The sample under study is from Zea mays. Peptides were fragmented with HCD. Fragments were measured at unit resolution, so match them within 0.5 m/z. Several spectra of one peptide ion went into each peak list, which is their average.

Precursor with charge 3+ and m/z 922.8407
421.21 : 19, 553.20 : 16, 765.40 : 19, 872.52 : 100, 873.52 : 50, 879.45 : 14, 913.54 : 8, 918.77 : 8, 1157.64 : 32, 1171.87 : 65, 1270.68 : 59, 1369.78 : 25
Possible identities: {"DLPVTIYESELHVIDGIPQLIFVR": "highly likely"}
Formula: C129H204N30O37
Calculated monoisotopic mass: 2765.5004 Da
Stretches of unproven order: D1-V4, T5-E8, S9-H12, D15-I17, P18-I21, F22-R24
Peak identities: y3 at 421.21, y7 at 872.52, y7 M+1 at 873.52, b8-H2O at 913.54, y16^2 at 918.77, y10 at 1157.64, y20^2 at 1171.87, y11 at 1270.68, y12 at 1369.78